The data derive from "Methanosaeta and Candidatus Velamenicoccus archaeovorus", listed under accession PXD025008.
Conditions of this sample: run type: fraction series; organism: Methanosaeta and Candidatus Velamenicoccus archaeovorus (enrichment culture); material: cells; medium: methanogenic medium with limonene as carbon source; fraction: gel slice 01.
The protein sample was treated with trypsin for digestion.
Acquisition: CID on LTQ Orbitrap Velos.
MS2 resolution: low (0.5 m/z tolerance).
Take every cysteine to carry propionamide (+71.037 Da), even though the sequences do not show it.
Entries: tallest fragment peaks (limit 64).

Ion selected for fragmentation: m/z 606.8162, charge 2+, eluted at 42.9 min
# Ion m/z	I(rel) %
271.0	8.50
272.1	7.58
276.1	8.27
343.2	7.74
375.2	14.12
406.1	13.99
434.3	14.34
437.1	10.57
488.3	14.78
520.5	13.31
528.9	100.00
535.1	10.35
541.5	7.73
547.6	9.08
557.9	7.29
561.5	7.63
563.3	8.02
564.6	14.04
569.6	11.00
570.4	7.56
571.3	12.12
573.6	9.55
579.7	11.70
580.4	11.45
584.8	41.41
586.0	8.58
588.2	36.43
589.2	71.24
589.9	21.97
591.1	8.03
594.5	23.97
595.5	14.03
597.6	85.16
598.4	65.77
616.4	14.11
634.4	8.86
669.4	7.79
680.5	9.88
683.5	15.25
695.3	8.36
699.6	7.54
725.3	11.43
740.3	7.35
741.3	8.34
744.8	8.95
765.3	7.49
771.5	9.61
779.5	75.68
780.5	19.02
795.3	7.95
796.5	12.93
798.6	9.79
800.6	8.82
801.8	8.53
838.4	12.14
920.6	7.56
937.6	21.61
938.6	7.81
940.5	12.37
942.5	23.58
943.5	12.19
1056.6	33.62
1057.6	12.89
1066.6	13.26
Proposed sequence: GVNYYQLVEK (confidence 99%)
PTMs: none
Molecular formula: C56H85N13O17
Monoisotopic mass: 1211.6186 Da
Error: -0.7 ppm
Bonds covered: 8 of 9
Peak assignments: 271.0 [b3]; 276.1 [y2]; 375.2 [y3]; 434.3 [b4]; 488.3 [y4]; 528.9 [y8 2+]; 597.6 [p-H2O 2+]; 616.4 [y5]; 725.3 [b6]; 779.5 [y6]; 780.5 [y6 iso1]; 838.4 [b7]; 937.6 [b8]; 938.6 [b8 iso1]; 942.5 [y7]; 943.5 [y7 iso1]; 1056.6 [y8]; 1057.6 [y8 iso1]; 1066.6 [b9]